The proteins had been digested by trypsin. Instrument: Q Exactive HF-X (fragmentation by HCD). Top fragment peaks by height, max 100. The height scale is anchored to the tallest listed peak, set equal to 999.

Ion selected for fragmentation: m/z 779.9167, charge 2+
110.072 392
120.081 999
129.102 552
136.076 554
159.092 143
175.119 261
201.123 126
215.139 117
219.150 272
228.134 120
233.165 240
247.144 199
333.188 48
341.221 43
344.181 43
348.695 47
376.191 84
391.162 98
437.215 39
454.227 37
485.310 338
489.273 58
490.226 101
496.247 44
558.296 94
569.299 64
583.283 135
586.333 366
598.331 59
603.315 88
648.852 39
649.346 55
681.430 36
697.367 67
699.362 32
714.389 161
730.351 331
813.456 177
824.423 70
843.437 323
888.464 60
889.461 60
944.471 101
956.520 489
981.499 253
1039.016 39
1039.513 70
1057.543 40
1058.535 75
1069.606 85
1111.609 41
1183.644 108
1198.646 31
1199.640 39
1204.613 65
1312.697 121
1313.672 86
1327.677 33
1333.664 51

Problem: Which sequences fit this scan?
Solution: VFENILLFSYTGR
How sure: very strong, 99%
Other contenders: none in contention

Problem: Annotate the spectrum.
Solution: 120.081 -> imm. F, 136.076 -> imm. Y, 175.119 -> y1, 219.150 -> a2, 228.134 -> int. NI, 247.144 -> b2, 333.188 -> y3, 341.221 -> int. NIL, 376.191 -> b3, 391.162 -> int. FEN, 490.226 -> b4, 496.247 -> y4, 583.283 -> y5, 603.315 -> b5, 699.362 -> b6-NH3, 730.351 -> y6, 843.437 -> y7, 956.520 -> y8, 1069.606 -> y9, 1183.644 -> y10, 1312.697 -> y11, 1327.677 -> b11